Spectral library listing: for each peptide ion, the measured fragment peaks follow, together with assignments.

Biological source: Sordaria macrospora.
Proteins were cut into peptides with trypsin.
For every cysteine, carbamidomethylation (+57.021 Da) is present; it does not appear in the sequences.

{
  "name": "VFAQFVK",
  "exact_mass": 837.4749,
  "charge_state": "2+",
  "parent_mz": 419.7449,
  "mz": [60.044, 72.081, 74.060, 84.045, 84.081, 86.097, 101.071, 110.072, 120.081, 129.102, 130.086, 139.123, 147.112, 175.119, 191.118, 195.088, 200.103, 219.112, 219.149, 228.169, 233.163, 246.181, 247.144, 271.176, 288.203, 308.171, 317.175, 347.170, 393.250, 446.238, 466.245, 474.282, 494.238, 504.280, 521.308, 561.314, 592.345, 593.307, 648.345, 739.416],
  "intensity": [86, 1000, 85, 28, 50, 249, 39, 40, 651, 81, 36, 82, 91, 77, 15, 91, 167, 26, 600, 15, 16, 83, 124, 20, 93, 99, 75, 279, 146, 35, 28, 85, 53, 56, 40, 66, 461, 20, 21, 189],
  "ann": ["", "imm(V)", "", "imm(Q-NH3)", "imm(K-NH3)", "", "imm(Q)", "", "imm(F)", "y1-H2O", "y1-NH3", "", "y1", "", "int FA-CO", "", "int AQ", "int FA", "a2", "y2-H2O", "", "y2", "b2", "", "", "", "", "int FAQ", "y3", "b4", "", "", "int FAQF", "y4-NH3", "y4", "", "y5", "b5", "", "y6"]
}
Confidence: high

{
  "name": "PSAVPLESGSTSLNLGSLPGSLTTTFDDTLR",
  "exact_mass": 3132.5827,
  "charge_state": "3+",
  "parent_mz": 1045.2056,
  "mz": [224.104, 238.118, 242.112, 256.129, 301.781, 327.202, 337.186, 340.186, 355.198, 389.252, 504.275, 619.304, 694.378, 695.369, 727.367, 766.372, 781.403, 867.408, 968.473, 969.463, 986.466, 1035.470, 1069.510, 1095.518, 1099.553, 1182.584, 1225.602, 1226.610, 1326.645, 1327.664, 1340.638, 1341.674, 1405.687, 1406.679, 1423.700, 1425.692, 1456.714, 1579.792, 1624.816, 1680.822],
  "intensity": [24, 47, 63, 141, 30, 194, 23, 25, 355, 88, 81, 47, 90, 31, 26, 66, 22, 75, 121, 33, 89, 22, 288, 25, 89, 49, 23, 71, 65, 31, 56, 28, 32, 45, 1000, 71, 30, 54, 23, 22],
  "ann": ["int PGS-H2O", "b3-H2O", "int PGS", "b3", "", "a4", "b4-H2O", "int PLE", "b4", "y3", "y4", "y5", "b7", "", "", "y6", "b8", "y7", "y8", "", "", "", "y9", "b12-H2O", "", "y10", "", "b13", "y12", "", "", "y26++", "y13-H2O", "y13-NH3", "y13", "", "", "b17-H2O", "", "y16"]
}
Confidence: high

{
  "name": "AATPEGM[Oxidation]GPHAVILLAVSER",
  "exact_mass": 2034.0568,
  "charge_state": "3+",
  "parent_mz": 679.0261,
  "mz": [143.078, 171.113, 175.119, 181.097, 196.550, 198.123, 199.108, 227.102, 244.129, 391.192, 490.265, 561.298, 598.319, 625.995, 674.382, 722.288, 783.421, 783.927, 787.468, 793.321, 816.450, 839.443, 847.941, 848.450, 864.476, 864.977, 892.400, 894.380, 896.477, 896.976, 900.551, 947.488, 999.626, 1000.619, 1005.486, 1070.657, 1071.680, 1118.562, 1305.742, 1501.848],
  "intensity": [263, 88, 158, 69, 99, 86, 238, 74, 202, 118, 234, 557, 294, 106, 579, 124, 130, 290, 544, 268, 161, 89, 84, 296, 183, 900, 356, 71, 298, 1000, 448, 82, 190, 206, 283, 155, 147, 205, 82, 189],
  "ann": ["", "", "y1", "", "", "", "", "", "b3", "y3", "y4", "y5", "", "", "y6", "", "y15++", "", "y7", "", "", "y16-NH3++", "y16++", "", "y17-CH4SO++", "", "", "", "y17++", "", "y8", "", "y9", "", "", "y10", "", "", "", "y15-CH4SO"]
}
Confidence: fairly high

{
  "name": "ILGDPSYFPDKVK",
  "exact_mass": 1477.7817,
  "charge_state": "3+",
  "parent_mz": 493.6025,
  "mz": [120.081, 129.102, 130.086, 136.076, 147.113, 157.097, 167.082, 185.092, 199.181, 213.086, 227.175, 235.107, 246.181, 286.140, 293.682, 330.145, 341.182, 348.156, 374.278, 399.225, 422.239, 440.250, 467.229, 488.250, 489.301, 495.227, 531.784, 565.296, 568.344, 583.306, 586.357, 626.817, 633.286, 683.355, 733.425, 746.372, 896.490, 934.464, 983.523, 1080.573],
  "intensity": [354, 122, 56, 247, 99, 79, 62, 184, 452, 41, 145, 59, 47, 72, 62, 95, 163, 119, 121, 43, 46, 188, 68, 44, 47, 56, 42, 48, 56, 47, 753, 58, 47, 42, 416, 76, 352, 54, 351, 1000],
  "ann": ["imm(F)", "y1-H2O", "y1-NH3", "imm(Y)", "y1", "int PS-CO", "int PS-H2O", "int PS", "a2", "int DP", "b2", "", "y2", "int LGD", "y5++", "int PSY-H2O", "int PDK", "int PSY", "y3", "b4", "", "int PDKV", "", "int FPDK", "y4", "int PSYF", "y9-H2O++", "b6-H2O", "y5-H2O", "b6", "y5", "y11++", "", "y12++", "y6", "b7", "y7", "", "y8", "y9"]
}
Confidence: high